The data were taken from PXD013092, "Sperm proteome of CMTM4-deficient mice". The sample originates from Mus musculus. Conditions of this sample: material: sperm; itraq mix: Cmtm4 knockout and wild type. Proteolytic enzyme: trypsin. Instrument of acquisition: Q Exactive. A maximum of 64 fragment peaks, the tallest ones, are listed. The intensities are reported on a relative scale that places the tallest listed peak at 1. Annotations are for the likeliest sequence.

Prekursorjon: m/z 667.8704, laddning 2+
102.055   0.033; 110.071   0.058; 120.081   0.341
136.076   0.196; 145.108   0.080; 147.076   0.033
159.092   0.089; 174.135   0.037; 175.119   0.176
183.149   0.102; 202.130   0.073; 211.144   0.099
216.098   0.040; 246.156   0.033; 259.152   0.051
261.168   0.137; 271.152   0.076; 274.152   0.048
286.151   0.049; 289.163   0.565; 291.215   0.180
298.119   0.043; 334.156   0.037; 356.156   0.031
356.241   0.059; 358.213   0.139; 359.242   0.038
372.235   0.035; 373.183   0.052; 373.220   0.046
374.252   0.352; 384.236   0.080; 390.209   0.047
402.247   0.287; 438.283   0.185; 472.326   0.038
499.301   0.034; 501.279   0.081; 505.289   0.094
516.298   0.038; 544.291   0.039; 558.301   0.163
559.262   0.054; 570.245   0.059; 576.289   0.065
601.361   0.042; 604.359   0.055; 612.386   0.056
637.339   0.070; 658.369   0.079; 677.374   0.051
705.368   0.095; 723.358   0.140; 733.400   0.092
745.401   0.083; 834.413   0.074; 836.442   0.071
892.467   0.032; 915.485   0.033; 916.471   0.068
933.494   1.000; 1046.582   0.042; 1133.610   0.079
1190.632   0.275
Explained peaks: [(175.119, "y1+ +R"), (390.209, "y3+ +SQ"), (576.289, "y4+ +W"), (723.358, "y5+ +F"), (836.442, "y6+ +I"), (933.494, "y7+ +P"), (1046.582, "y8+ +I"), (1133.610, "y9+ +S"), (202.130, "b1+ +[+144.1021]-G"), (289.163, "b2+ +S"), (402.247, "b3+ +I"), (499.301, "b4+ +P"), (612.386, "b5+ +I"), (286.151, "y2-NH3+"), (373.183, "y3-NH3+"), (559.262, "y4-NH3+"), (915.485, "y7-H2O+"), (916.471, "y7-NH3+"), (558.301, "y9-H2O++"), (271.152, "b2-H2O+"), (384.236, "b3-H2O+"), (174.135, "a1+"), (261.168, "a2+"), (374.252, "a3+"), (183.149, "int IP-CO"), (211.144, "int IP"), (216.098, "int SQ"), (334.156, "int FW"), (358.213, "int PIF"), (544.291, "int PIFW"), (120.081, "F immonium"), (159.092, "W immonium"), (145.108, "intact tag")]
First choice: [+144.1021]-GSIPIFWSQR 99%
Modifications: an iTRAQ 4-plex tag on the N-terminus
Molecular formula: C60[13C]3H95N16[15N]O15
Species: Mus musculus
Neutral mass: 1333.726 Da